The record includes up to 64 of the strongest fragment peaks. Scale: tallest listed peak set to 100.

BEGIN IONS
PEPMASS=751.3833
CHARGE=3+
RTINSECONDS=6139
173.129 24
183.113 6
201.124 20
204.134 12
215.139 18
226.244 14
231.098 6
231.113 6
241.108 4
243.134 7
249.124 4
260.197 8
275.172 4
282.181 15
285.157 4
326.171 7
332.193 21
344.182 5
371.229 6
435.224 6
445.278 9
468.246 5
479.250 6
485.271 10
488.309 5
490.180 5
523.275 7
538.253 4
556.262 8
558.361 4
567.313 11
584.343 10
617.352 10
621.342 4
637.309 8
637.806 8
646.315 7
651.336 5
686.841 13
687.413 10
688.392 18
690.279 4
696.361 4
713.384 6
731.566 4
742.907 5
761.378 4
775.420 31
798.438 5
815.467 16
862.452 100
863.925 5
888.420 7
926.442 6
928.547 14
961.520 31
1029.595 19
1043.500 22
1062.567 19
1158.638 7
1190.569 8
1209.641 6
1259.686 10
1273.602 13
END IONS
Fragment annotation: y2+ +LK (260.197), y4+ +DI (488.309), y5+ +E (617.352), y6+ +A (688.392), y7+ +S (775.420), y8+ +S (862.452), y9+ +V (961.520), y10+ +T (1062.567), y11+ +F (1209.641), b2+ +VT (201.124), b4+ +VA (371.229), b5+ +N (485.271), b6+ +V (584.343), b7+ +E (713.384), b11+ (1043.500), b12+ +F (1190.569), y10-NH3++ (523.275), y15-H2O++ (761.378), b2-H2O+ (183.113), b3-H2O+ (282.181), b5-NH3+ (468.246), b6-NH3+ (567.313), b7-NH3+ (696.361), b13-H2O+ (1273.602), a2+ (173.129), int. FT-H2O (231.113), int. FT (249.124), int. VAN (285.157), int. FTVS (435.224)
Call: VTVANVESGGEFTVSSAEDILK
Confidence: 99%
Formula: C97H158N24O37
Monoisotopic mass: 2251.1220 Da
Error: +2.7 ppm
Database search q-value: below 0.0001
Residues the ladder does not order: V1-T2, V3-A4, S8-E11, D19-I20, L21-K22
Likely co-fragmented peptide: ELTETLQEIIGAGK (2+), giving y2+ (204.134), b2+ (243.134), y3+ (275.172), y4+ (332.193), b3+ (344.182), y5+ (445.278), y6+ (558.361), y8+ (815.467), y9+ (928.547), y10+ (1029.595), y11+ (1158.638), y12+ (1259.686)

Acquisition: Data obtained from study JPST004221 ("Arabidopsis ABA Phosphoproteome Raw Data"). Derived from Arabidopsis thaliana. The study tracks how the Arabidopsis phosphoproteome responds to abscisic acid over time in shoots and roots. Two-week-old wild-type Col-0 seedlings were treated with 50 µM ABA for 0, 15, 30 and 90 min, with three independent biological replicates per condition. Conditions of this sample: strain: Col-0; genotype: wild type; material: root; treatment: abscisic acid (ABA); dose: 50 µM; time: 0 min; extract: phosphopeptide enrichment (HAMMOC). Digestion: trypsin. Data were collected with HCD fragmentation on Q Exactive.